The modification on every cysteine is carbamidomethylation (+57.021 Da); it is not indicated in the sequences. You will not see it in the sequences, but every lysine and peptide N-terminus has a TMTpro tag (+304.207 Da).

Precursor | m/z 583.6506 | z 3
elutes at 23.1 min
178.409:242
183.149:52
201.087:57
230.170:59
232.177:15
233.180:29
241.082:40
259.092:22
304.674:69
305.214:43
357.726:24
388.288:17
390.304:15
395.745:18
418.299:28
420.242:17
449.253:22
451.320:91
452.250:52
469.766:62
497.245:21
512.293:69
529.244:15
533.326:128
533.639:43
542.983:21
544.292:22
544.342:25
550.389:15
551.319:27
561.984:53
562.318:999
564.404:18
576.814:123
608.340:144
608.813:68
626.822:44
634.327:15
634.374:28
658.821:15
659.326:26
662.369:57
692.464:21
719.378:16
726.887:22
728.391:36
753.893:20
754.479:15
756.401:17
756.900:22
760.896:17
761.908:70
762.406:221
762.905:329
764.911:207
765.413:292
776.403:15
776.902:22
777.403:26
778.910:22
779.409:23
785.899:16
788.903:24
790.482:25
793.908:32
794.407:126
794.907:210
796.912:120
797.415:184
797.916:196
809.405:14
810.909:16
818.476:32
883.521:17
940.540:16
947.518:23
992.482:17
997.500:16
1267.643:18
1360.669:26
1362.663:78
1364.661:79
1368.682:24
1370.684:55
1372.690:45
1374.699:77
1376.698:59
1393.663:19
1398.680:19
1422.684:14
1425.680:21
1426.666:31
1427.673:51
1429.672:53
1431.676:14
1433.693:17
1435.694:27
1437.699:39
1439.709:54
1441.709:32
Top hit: IDEM(ox)PEAAVK with a sodium ion in place of a proton (+21.982 Da) (unlocalised) (0.40)
Explained peaks: 562.318 = prec-CH4SO+++, 533.326 = b2+, 576.814 = y8-CH4SO++, 451.320 = y1+, 512.293 = y7-CH4SO++, 608.813 = y8++, 662.369 = b3+, 305.214 = tag ion, 634.374 = a3+, 418.299 = b1+, 544.292 = y7++, 692.464 = y4+, 1267.643 = y9-CH4SO+, 940.540 = y6+, 550.389 = y2+, 390.304 = a1+, 809.405 = b4+

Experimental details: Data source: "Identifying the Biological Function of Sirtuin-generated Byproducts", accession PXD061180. The sample under study is from Homo sapiens. The sample: strain: HCT116; material: cell lysate; extract: soluble fraction after 48-58 °C heat gradient; multiplexed treatments: water control, O-acetyl-ADP-ribose, ADP-ribose, nicotinamide, NAD, AMP (1 mM each). The protease here was trypsin. Instrument: Orbitrap Fusion Lumos (fragmentation by HCD).